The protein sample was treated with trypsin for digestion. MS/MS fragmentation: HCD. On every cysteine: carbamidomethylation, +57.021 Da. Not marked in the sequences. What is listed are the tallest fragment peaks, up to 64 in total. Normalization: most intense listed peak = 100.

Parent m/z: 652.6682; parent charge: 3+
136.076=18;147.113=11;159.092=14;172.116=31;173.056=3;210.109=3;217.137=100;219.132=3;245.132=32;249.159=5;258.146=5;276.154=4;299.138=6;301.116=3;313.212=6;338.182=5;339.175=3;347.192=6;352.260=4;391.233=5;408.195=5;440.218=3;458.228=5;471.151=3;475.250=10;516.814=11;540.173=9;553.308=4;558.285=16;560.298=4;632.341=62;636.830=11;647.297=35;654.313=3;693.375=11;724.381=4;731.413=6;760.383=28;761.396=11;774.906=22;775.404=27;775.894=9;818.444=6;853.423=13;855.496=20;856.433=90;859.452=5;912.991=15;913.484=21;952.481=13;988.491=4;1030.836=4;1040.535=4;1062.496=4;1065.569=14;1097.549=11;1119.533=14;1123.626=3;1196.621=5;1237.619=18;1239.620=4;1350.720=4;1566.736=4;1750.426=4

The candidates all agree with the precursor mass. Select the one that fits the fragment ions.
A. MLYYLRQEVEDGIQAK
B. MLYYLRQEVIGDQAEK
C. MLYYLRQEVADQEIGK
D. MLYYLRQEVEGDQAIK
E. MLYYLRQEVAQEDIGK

Option B.

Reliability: almost certain, 99%
Matched peaks: 136.076 (immonium Y); 147.113 (y1); 173.056 (internal-GD); 217.137 (a2); 245.132 (b2); 258.146 (y2-H2O); 276.154 (y2); 301.116 (internal-GDQ); 347.192 (y3); 408.195 (b3); 440.218 (internal-LYY); 458.228 (y4-NH3); 475.250 (y4); 636.830 (y11²⁺); 647.297 (y6); 693.375 (y12²⁺); 760.383 (y7); 774.906 (y13²⁺); 775.404 (y13²⁺ M+1); 856.433 (y14²⁺); 859.452 (y8); 912.991 (y15²⁺); 988.491 (y9); 1097.549 (b8); 1196.621 (b9)